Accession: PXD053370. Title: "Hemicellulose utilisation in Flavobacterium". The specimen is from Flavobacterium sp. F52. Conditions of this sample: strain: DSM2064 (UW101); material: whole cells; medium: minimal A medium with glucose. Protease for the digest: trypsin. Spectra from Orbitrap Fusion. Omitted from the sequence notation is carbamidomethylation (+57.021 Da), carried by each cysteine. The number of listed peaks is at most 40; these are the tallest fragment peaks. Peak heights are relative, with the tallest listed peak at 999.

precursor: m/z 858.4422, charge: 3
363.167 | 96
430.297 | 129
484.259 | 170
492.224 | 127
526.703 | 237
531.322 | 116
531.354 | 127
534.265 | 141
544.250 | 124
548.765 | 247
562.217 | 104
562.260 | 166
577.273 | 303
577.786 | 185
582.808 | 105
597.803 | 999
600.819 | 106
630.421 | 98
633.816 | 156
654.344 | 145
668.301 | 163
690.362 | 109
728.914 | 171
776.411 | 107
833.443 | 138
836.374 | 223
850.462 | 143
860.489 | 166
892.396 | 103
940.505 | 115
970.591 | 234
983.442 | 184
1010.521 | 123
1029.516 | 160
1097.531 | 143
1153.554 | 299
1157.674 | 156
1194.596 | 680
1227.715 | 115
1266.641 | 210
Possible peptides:
1) TPTSSFTNFLGLIPSAYASSLDGVK | fairly high
Mods: none
Elemental formula: C117H181N27O38
Calculated mass: 2572.3061 Da
Precursor error: -0.5 ppm
Backbone bonds with an ion: 9 of 24
Observed mass: 2572.305 Da
Residues whose order the peaks leave open: T1-N8, L10-G11, A16-Y17, A18-S20, L21-K25
Ion assignments:
| m/z | ion |
|---|---|
| 363.167 | internal-FTN |
| 531.322 | y5 |
| 597.803 | y12²⁺ |
| 654.344 | y13²⁺ |
| 776.411 | y8 |
| 836.374 | b8 |
| 983.442 | b9 |
| 1010.521 | y10 |
| 1097.531 | y11 |
| 1153.554 | b11 |
| 1194.596 | y12 |
| 1266.641 | b12 |